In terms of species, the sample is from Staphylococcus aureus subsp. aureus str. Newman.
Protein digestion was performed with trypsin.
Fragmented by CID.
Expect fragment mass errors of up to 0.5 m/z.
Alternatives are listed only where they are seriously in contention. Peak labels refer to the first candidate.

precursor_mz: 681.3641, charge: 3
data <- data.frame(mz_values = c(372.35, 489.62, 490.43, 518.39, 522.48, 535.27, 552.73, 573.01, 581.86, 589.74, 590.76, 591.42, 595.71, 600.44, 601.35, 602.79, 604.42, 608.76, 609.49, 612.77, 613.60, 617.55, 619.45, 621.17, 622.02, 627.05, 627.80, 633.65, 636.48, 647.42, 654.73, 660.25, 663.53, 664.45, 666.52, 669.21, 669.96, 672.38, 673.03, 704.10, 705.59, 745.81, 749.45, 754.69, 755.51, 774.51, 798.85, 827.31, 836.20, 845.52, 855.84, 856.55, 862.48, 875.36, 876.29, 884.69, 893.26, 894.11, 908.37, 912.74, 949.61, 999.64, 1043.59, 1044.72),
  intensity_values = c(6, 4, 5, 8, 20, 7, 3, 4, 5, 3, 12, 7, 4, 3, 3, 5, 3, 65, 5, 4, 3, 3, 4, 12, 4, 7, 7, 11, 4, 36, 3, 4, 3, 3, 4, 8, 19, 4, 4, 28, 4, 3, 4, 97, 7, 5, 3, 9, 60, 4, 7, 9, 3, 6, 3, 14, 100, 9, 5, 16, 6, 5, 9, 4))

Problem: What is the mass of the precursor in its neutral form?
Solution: It comes to 2041.070 Da, via (m/z − 1.00728) × 3.

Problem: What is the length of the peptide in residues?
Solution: The peptide has 21 residues.

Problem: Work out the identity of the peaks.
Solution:
1043.59,y12+
522.48,y12++
590.76,y13++ +H
647.42,y14++ +L
704.10,y15++ +I
754.69,y16++ +T
836.20,y17++ +Y
893.26,y18++ +N
949.61,y19++ +L
633.65,y19+++
535.27,b5+
749.45,b7+ +TI
862.48,b8+ +L
999.64,b9+ +H
1044.72,y12+ isotope

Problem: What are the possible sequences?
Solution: SGLNYTILHPGALTNAAGSGK (prob. 90%)

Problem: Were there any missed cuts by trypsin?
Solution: The peptide contains none.

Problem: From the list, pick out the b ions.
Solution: b5, b7, b8 and b9.